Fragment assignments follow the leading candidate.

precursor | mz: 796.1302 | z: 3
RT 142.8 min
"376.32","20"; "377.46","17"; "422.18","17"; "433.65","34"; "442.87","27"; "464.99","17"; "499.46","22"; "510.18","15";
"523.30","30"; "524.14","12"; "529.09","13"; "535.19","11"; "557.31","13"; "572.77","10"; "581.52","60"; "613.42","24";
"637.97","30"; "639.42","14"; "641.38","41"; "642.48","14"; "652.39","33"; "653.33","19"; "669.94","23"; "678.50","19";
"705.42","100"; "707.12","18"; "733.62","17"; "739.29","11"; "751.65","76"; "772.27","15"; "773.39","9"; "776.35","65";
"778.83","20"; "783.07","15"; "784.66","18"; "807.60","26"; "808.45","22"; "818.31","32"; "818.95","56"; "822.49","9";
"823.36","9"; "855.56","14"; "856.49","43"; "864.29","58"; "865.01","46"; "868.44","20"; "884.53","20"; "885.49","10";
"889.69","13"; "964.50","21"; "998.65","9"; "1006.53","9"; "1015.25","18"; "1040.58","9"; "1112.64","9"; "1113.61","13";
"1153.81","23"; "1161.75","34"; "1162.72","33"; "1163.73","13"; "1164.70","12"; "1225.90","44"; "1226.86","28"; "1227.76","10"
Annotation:
mz,ion
376.32,y1 +K[TMT6plex]
523.30,y2 +F
652.39,y3 +E
751.65,y4 +V
822.49,y5 +A
1161.75,y8 +PNQ
581.52,y8^2
637.97,y9^2 +L
557.31,b3 +[TMT6plex]-AQQ
884.53,b6 +LTI
1112.64,b8 +LD
1225.90,b9 +L
613.42,b9^2
783.07,b12^2 +PNQ
818.95,b13^2 +A
868.44,b14^2 +V
524.14,y2 M+1
885.49,b6 M+1
1226.86,b9 M+1
Candidate sequences: {"[TMT6plex]-AQQLTILDLPNQAVEFK[TMT6plex]": "99%"}
Modifications: a TMT 6/10/11-plex tag on the N-terminus and a TMT 6/10/11-plex tag on K17; Calculated mass: 2385.3673 Da; Mass error: +0.6 ppm; Cleavages seen: 9 of 16; Taxon: Paratrimastix pyriformis

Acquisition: Sample species: Paratrimastix pyriformis. Sample details: material: cells; tmt channels: differential centrifugation subcellular fractions (LOPIT). Enzyme: trypsin. Instrument = Orbitrap Fusion; fragmentation = CID. Low-resolution MS/MS; allow 0.5 m/z on fragment masses.